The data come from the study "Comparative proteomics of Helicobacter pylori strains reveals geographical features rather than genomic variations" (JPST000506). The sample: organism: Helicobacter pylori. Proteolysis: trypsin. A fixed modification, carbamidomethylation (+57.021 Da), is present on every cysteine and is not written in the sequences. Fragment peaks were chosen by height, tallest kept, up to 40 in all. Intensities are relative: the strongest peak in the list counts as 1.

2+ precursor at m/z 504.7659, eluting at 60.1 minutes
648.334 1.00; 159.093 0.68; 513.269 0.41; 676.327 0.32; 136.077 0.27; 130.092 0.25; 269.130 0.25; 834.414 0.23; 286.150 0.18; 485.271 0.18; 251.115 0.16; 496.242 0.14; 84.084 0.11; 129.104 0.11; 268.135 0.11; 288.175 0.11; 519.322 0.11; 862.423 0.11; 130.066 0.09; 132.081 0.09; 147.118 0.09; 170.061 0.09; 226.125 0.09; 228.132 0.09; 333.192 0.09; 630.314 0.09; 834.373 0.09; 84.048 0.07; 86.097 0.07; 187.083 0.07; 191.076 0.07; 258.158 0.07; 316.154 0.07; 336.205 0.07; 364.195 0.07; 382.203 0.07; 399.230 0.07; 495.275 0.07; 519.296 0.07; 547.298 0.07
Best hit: ERLNYWK
Assignment confidence: very strong
Other contenders: n/a
Mods: none
Chemical formula: C47H69N13O12
Precursor mass error: -1.6 ppm
Explained intensity: 71%
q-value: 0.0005
Protein match: Small ribosomal subunit protein bS16 (rpsP, P56023)
Residues: 53-59
Taxon: Helicobacter pylori
Precursor neutral mass: 1007.517 Da
Stretches of unproven order: E1-R2
Ions assigned:
648.334 1.00 (a_5); 159.093 0.68 (imm(W)); 513.269 0.41 (b_4); 676.327 0.32 (b_5); 136.077 0.27 (imm(Y)); 130.092 0.25 (?); 269.130 0.25 (b_2-NH3); 834.414 0.23 (a_6); 286.150 0.18 (b_2); 485.271 0.18 (?); 251.115 0.16 (?); 496.242 0.14 (y_3); 84.084 0.11 (?); 129.104 0.11 (y_1-H2O); 268.135 0.11 (b_2-H2O); 288.175 0.11 (?); 519.322 0.11 (?); 862.423 0.11 (b_6); 130.066 0.09 (?); 132.081 0.09 (?); 147.118 0.09 (y_1); 170.061 0.09 (?); 226.125 0.09 (?); 228.132 0.09 (internal LN); 333.192 0.09 (y_2); 630.314 0.09 (?); 834.373 0.09 (?); 84.048 0.07 (?); 86.097 0.07 (imm(L/I)); 187.083 0.07 (?); 191.076 0.07 (?); 258.158 0.07 (a_2); 316.154 0.07 (y_2-NH3); 336.205 0.07 (?); 364.195 0.07 (?); 382.203 0.07 (b_3-NH3); 399.230 0.07 (b_3); 495.275 0.07 (b_4-H2O); 519.296 0.07 (?); 547.298 0.07 (internal RLNY)